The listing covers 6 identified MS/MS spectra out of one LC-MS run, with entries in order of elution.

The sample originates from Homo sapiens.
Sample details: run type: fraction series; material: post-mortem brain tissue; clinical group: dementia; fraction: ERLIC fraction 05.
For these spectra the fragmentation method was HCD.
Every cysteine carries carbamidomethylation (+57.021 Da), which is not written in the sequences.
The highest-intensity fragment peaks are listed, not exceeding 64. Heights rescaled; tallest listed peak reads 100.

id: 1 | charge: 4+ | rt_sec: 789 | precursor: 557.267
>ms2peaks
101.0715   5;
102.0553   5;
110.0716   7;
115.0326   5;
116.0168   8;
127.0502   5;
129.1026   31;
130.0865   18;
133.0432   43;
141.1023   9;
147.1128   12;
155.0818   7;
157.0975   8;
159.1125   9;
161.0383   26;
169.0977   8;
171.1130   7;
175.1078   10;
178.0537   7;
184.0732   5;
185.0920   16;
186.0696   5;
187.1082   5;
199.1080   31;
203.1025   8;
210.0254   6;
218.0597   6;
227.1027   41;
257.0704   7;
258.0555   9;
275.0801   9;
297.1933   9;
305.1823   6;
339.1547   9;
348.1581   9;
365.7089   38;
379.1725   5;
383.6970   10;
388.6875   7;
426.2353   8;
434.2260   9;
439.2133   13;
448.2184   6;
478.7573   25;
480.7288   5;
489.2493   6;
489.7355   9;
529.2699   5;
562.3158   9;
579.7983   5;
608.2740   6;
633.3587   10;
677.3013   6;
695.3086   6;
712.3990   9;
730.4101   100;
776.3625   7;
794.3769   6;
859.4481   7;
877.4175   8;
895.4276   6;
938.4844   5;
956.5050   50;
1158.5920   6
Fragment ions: 147.1128 (y(1) +K) | 305.1823 (y(3) +GT) | 434.2260 (y(4) +E) | 562.3158 (y(5) +K) | 633.3587 (y(6) +A) | 730.4101 (y(7) +P) | 365.7089 (y(7)++) | 859.4481 (y(8) +E) | 956.5050 (y(9) +P) | 478.7573 (y(9)++) | 529.2699 (y(10)++ +T) | 1158.5920 (y(11) +T) | 579.7983 (y(11)++) | 275.0801 (b(2) +CN) | 129.1026 (y(1)-H2O) | 130.0865 (y(1)-NH3) | 712.3990 (y(7)-H2O) | 938.4844 (y(9)-H2O) | 257.0704 (b(2)-H2O) | 258.0555 (b(2)-NH3) | 133.0432 (a(1)) | 141.1023 (PA-CO internal) | 157.0975 (PS-CO internal) | 159.1125 (SV-CO internal) | 169.0977 (PA internal) | 171.1130 (TP-CO internal) | 175.1078 (TT-CO internal) | 185.0920 (PS internal) | 187.1082 (SV internal) | 199.1080 (TP internal) | 203.1025 (TT internal) | 227.1027 (PE internal) | 297.1933 (PAK internal) | 379.1725 (PSGH internal) | 426.2353 (EPAK internal) | 101.0715 (imm. Q) | 102.0553 (imm. E) | 110.0716 (imm. H)
First choice: CNPSGHTQSVTTPEPAKEGTK, 99%

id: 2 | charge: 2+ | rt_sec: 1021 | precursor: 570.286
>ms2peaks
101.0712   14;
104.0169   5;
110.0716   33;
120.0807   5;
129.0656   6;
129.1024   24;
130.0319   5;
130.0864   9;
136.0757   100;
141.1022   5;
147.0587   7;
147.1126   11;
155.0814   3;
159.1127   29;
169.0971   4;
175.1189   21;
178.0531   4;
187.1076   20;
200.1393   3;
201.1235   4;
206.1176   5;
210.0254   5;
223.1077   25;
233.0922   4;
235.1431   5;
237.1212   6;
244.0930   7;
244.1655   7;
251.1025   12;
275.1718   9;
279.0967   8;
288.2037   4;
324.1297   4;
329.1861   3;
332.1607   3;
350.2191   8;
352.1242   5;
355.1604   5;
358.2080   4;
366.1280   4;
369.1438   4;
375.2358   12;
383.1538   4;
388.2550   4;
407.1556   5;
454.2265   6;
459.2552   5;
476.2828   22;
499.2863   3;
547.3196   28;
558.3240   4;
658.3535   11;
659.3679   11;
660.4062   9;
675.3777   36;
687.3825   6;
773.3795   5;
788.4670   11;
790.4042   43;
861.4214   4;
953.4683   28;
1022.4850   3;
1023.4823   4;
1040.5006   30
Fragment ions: 175.1189 (y(1) +R) | 288.2037 (y(2) +L) | 375.2358 (y(3) +S) | 476.2828 (y(4) +T) | 547.3196 (y(5) +A) | 675.3777 (y(6) +Q) | 790.4042 (y(7) +D) | 953.4683 (y(8) +Y) | 1040.5006 (y(9) +S) | 187.1076 (b(2) +VS) | 358.2080 (y(3)-NH3) | 459.2552 (y(4)-NH3) | 658.3535 (y(6)-NH3) | 329.1861 (y(6)-H2O++) | 773.3795 (y(7)-NH3) | 1022.4850 (y(9)-H2O) | 1023.4823 (y(9)-NH3) | 169.0971 (b(2)-H2O) | 332.1607 (b(3)-H2O) | 159.1127 (a(2)) | 201.1235 (SL internal) | 223.1077 (SY-CO internal) | 233.0922 (SY-H2O internal) | 244.0930 (DQ internal) | 251.1025 (SY internal) | 279.0967 (YD internal) | 366.1280 (SYD internal) | 407.1556 (YDQ internal) | 101.0712 (imm. Q) | 136.0757 (imm. Y)
First choice: VSYDQATSLR, 99%

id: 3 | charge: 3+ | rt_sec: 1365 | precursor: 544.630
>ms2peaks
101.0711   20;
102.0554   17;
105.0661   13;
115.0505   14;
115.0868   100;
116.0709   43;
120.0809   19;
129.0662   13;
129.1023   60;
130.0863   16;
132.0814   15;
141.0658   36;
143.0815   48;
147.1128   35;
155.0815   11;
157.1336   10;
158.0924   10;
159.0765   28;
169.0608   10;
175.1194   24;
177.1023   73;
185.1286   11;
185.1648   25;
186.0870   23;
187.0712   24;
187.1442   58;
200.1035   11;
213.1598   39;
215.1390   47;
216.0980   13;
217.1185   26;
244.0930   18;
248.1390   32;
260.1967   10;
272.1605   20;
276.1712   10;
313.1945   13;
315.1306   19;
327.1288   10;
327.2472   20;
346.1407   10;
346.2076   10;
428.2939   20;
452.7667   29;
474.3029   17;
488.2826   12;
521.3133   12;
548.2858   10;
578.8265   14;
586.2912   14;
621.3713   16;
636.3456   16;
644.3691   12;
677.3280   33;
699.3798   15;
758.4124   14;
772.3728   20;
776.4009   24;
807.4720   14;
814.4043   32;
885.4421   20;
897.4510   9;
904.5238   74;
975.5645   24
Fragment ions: 147.1128 (y(1) +K) | 346.2076 (y(3) +QA) | 474.3029 (y(4) +K) | 621.3713 (y(5) +F) | 807.4720 (y(7) +SV) | 904.5238 (y(8) +P) | 452.7667 (y(8)++) | 975.5645 (y(9) +A) | 488.2826 (y(9)++) | 143.0815 (b(2) +AA) | 200.1035 (b(3) +G) | 129.1023 (y(1)-H2O) | 130.0863 (y(1)-NH3) | 115.0868 (a(2)) | 186.0870 (AGG internal) | 244.0930 (GGE internal) | 272.1605 (SAL internal) | 315.1306 (AGGE internal) | 101.0711 (imm. Q) | 102.0554 (imm. E) | 120.0809 (imm. F)
First choice: AAGGESALAPSVFKQAK, 99%

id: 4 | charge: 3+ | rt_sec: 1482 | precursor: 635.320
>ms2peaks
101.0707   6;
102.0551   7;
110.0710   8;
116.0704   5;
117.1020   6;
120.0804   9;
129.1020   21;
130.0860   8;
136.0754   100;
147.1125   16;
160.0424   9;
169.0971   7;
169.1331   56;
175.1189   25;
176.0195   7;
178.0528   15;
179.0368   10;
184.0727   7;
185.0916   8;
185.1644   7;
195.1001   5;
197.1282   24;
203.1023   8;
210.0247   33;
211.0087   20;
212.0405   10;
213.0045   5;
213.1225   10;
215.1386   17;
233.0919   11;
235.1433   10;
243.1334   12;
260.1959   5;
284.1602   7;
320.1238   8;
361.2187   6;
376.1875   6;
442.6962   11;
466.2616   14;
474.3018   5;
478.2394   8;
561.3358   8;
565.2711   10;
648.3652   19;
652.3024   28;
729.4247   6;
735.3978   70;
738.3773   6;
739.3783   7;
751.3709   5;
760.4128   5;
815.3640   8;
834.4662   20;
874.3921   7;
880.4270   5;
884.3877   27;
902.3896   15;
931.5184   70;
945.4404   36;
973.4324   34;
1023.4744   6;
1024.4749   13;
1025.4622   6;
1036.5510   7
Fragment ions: 175.1189 (y(1) +R) | 361.2187 (y(3) +SV) | 474.3018 (y(4) +L) | 561.3358 (y(5) +S) | 648.3652 (y(6) +S) | 735.3978 (y(7) +S) | 834.4662 (y(8) +V) | 931.5184 (y(9) +P) | 466.2616 (y(9)++) | 478.2394 (b(4)) | 565.2711 (b(5) +S) | 652.3024 (b(6) +S) | 815.3640 (b(7) +Y) | 902.3896 (b(8) +S) | 973.4324 (b(9) +A) | 884.3877 (b(8)-H2O) | 442.6962 (b(8)-H2O++) | 945.4404 (a(9)) | 169.0971 (AP internal) | 169.1331 (PV-CO internal) | 197.1282 (PV internal) | 284.1602 (PVS internal) | 136.0754 (imm. Y)
First choice: RSAYSSYSAPVSSSLSVR, 99%

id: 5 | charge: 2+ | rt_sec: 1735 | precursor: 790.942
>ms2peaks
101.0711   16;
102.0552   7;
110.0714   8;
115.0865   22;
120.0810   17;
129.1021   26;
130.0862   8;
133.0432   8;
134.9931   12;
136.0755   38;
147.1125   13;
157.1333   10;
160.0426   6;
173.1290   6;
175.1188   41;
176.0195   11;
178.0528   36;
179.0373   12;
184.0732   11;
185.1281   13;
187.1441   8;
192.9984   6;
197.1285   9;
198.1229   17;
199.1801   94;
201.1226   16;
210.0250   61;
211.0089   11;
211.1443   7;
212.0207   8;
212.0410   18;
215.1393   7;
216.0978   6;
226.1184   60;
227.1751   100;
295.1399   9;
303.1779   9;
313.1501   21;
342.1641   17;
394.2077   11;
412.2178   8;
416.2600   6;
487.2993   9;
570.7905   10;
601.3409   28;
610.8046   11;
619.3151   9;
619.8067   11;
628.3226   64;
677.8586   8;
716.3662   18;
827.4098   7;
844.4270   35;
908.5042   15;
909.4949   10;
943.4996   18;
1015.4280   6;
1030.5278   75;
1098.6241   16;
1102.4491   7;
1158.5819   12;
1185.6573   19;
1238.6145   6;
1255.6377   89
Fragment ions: 175.1188 (y(1) +R) | 303.1779 (y(2) +Q) | 416.2600 (y(3) +L) | 487.2993 (y(4) +A) | 601.3409 (y(5) +N) | 716.3662 (y(6) +D) | 844.4270 (y(7) +Q) | 943.4996 (y(8) +V) | 1030.5278 (y(9) +S) | 1158.5819 (y(10) +Q) | 1255.6377 (y(11) +P) | 628.3226 (y(11)++) | 677.8586 (y(12)++ +V) | 227.1751 (b(2) +LI) | 570.7905 (y(10)-H2O++) | 1238.6145 (y(11)-NH3) | 619.3151 (y(11)-H2O++) | 619.8067 (y(11)-NH3++) | 199.1801 (a(2)) | 157.1333 (AL-CO internal) | 185.1281 (AL internal) | 197.1285 (VP internal) | 198.1229 (PQ-CO internal) | 216.0978 (QS internal) | 226.1184 (PQ internal) | 295.1399 (PQS-H2O internal) | 313.1501 (PQS internal) | 412.2178 (VPQS internal) | 101.0711 (imm. Q)
First choice: LIVPQSVQDNALQR, 99%

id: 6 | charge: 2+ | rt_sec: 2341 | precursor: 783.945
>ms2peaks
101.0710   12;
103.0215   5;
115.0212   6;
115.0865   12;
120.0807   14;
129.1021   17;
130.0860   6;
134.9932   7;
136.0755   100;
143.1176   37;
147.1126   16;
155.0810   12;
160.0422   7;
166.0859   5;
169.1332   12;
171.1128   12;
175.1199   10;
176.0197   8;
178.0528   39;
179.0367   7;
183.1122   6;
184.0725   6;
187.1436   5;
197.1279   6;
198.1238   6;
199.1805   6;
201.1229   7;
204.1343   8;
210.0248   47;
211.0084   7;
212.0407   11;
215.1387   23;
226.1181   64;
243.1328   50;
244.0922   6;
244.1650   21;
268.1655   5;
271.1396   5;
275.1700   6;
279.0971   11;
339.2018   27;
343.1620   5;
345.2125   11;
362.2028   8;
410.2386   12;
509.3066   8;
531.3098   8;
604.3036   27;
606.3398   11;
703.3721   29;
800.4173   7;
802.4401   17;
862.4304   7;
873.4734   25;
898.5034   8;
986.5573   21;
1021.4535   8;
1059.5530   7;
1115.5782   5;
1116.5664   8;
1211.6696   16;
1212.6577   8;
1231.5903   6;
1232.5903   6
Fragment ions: 147.1126 (y(1) +K) | 204.1343 (y(2) +G) | 275.1700 (y(3) +A) | 362.2028 (y(4) +S) | 604.3036 (y(7) +GGQ) | 703.3721 (y(8) +V) | 802.4401 (y(9) +V) | 873.4734 (y(10) +A) | 986.5573 (y(11) +I) | 1211.6696 (y(13) +PQ) | 606.3398 (y(13)++) | 243.1328 (b(2) +LE) | 129.1021 (y(1)-H2O) | 130.0860 (y(1)-NH3) | 215.1387 (a(2)) | 339.2018 (LPQ internal) | 410.2386 (PQIA internal) | 509.3066 (PQIAV internal) | 101.0710 (imm. Q)
First choice: LELPQIAVVGGQSAGK, 99%